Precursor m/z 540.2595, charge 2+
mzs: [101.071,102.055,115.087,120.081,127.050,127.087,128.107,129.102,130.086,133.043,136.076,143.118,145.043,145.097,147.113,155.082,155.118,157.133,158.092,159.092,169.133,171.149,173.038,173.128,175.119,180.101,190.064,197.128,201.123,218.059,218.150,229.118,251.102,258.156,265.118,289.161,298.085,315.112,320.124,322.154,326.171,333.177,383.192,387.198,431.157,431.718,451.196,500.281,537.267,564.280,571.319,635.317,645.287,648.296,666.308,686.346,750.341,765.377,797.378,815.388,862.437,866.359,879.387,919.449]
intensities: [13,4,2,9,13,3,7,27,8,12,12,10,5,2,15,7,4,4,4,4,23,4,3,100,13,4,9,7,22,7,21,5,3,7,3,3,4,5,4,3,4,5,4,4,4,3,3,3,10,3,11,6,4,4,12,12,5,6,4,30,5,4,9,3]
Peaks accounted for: 175.119 [y1]; 322.154 [y2]; 451.196 [y3]; 564.280 [y4]; 635.317 [y5]; 750.341 [y6]; 879.387 [y7]; 201.123 [b2]; 158.092 [y1-NH3]; 258.156 [y2-CH4SO]; 387.198 [y3-CH4SO]; 500.281 [y4-CH4SO]; 571.319 [y5-CH4SO]; 686.346 [y6-CH4SO]; 815.388 [y7-CH4SO]; 173.128 [a2]; 102.055 [imm(E)]
Best hit: TVEDALEM(+15.99)R (0.90)
Modified residues: oxidation on M8
Monoisotopic mass: 1078.4965 Da
Precursor mass error: +7.4 ppm
Bonds covered: 7 of 8
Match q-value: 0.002
Precursor neutral mass: 1078.504 Da
Residues whose order the peaks leave open: T1-V2

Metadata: Sample organism: Synechococcus elongatus PCC 7942 = FACHB-805. Proteins were proteolysed with trypsin. Instrument for these spectra: Q Exactive.